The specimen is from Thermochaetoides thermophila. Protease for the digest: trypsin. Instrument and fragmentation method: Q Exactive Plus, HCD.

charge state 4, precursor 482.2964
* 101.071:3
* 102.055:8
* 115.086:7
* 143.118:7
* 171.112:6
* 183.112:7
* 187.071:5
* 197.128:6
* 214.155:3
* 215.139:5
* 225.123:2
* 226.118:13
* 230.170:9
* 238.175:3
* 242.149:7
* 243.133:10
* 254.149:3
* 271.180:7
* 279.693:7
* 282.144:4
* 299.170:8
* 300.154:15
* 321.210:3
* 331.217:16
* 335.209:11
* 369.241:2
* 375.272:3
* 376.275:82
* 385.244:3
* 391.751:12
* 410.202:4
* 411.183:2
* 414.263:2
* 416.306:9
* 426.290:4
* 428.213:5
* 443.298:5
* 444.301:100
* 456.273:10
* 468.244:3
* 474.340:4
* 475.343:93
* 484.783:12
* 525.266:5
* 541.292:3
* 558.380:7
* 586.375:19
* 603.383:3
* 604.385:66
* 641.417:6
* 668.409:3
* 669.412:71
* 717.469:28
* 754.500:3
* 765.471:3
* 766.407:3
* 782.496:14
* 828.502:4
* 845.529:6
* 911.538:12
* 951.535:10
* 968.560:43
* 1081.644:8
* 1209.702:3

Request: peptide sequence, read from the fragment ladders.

The neutral mass calculated from the precursor m/z 482.2964 and charge 4+ is 1925.156 Da.

The y ions, taken from the C-terminus, build up from water plus a proton (19.018):
y1 376.275: +357.257 = K(+229.16)
y2 475.343: +99.068 = V
y3 604.385: +129.042 = E
y4 717.469: +113.084 = L/I
y5 845.529: +128.060 = Q
From the last y ion to the whole peptide (MH+): 1080.63 = an unresolved gap

For the b series, read from the N-terminus and start from a proton (1.007):
b1 331.217: +330.210 = T with the terminal +229.16
b2 444.301: +113.084 = L/I
b4 669.412: +225.111 = a mass that would fit P + Q
b5 782.496: +113.084 = L/I
b6 911.538: +129.042 = E
b7 968.560: +57.022 = G
b8 1081.644: +113.084 = L/I
b9 1209.702: +128.058 = Q

Putting the steps together: [TMT6plex]-TL[225.111]LEGLQLEVK[TMT6plex]. This is not a full sequence. I and L are not distinguished.

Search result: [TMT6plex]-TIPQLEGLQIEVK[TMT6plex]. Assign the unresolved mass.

Gap 225.111 -> PQ (225.111)
The whole peptide comes to 1925.160 Da, against 1925.156 measured.

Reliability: 99%
Ion assignments: imm. Q = 101.071, imm. E = 102.055, internal GL-CO = 143.118, internal GL = 171.112, internal EG = 187.071, internal QL-CO = 214.155, internal LE-CO = 215.139, internal LE-H2O = 225.123, internal PQ = 226.118, tag ion = 230.170, y(2)^2 = 238.175, internal QL = 242.149, internal LE = 243.133, internal LEG-H2O = 282.144, internal GLQ = 299.170, internal LEG = 300.154, b(1) = 331.217, y(1) = 376.275, y(5)-H2O^2 = 414.263, a(2) = 416.306, b(2)-H2O = 426.290, internal QLEG = 428.213, b(2) = 444.301, internal PQLE = 468.244, y(2) = 475.343, internal PQLEG = 525.266, y(3)-H2O = 586.375, y(3) = 604.385, a(4) = 641.417, b(4) = 669.412, y(4) = 717.469, a(5) = 754.500, b(5)-NH3 = 765.471, b(5) = 782.496, y(5)-NH3 = 828.502, y(5) = 845.529, b(6) = 911.538, b(7)-NH3 = 951.535, b(7) = 968.560, b(8) = 1081.644, b(9) = 1209.702